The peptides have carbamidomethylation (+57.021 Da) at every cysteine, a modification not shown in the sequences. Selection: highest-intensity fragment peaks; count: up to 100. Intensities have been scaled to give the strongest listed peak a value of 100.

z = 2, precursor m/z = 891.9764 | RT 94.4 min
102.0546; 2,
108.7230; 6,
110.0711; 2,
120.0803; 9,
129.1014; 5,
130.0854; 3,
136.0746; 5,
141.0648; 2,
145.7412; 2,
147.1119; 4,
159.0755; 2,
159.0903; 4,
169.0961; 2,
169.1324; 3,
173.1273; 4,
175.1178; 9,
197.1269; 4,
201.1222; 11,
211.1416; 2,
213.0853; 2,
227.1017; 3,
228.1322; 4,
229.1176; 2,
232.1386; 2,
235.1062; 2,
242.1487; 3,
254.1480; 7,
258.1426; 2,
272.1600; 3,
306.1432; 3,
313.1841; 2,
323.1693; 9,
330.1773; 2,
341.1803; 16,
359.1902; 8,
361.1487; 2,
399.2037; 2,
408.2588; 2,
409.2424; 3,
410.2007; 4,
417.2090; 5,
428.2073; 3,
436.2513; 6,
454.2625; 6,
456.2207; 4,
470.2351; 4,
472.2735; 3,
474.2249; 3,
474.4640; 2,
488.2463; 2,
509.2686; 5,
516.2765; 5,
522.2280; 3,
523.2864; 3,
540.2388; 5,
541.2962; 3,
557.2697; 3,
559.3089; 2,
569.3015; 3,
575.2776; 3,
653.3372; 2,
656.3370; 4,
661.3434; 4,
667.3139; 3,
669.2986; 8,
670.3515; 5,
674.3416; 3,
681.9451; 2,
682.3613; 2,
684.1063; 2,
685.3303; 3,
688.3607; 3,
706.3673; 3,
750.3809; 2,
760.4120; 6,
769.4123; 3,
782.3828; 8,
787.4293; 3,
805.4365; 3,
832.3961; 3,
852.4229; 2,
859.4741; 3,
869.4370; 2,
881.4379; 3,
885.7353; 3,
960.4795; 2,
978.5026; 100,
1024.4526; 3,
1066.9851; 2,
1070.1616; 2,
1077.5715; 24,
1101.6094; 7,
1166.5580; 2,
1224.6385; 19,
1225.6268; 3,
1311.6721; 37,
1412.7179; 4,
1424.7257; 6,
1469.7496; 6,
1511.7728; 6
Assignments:
mz,ion
147.11,y1
509.27,y5
669.30,y6
782.38,y7
978.50,y9
1077.57,y10
1224.64,y11
1311.67,y12
656.34,y12^2+
1511.77,y14
159.08,b2
272.16,b3
359.19,b4
472.27,b5
559.31,b6
706.37,b7
805.44,b8
129.10,y1-H2O
130.09,y1-NH3
141.06,b2-H2O
254.15,b3-H2O
341.18,b4-H2O
454.26,b5-H2O
541.30,b6-H2O
688.36,b7-H2O
787.43,b8-H2O
169.13,int(VP-CO)
173.13,int(IS-CO)
197.13,int(VP)
201.12,int(IS)
235.11,int(SF)
306.14,int(SAF)
120.08,imm. F
Plausible peptides:
1. GTISLSFVPVLCGSAFK: 0.99
PTMs: only the fixed ones
Calculated mass: 1781.9386 Da
Precursor error: -0.2 ppm
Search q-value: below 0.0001
From protein: Elongation factor G, chloroplastic (AXG93_4577s1040, A0A176W5Y1)
Organism: Marchantia polymorpha

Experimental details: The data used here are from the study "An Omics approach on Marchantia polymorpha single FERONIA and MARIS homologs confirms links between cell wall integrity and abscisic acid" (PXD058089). Sample species: Marchantia polymorpha. Proteolytic enzyme: trypsin. MS instrument: Q Exactive Plus | fragmentation: HCD.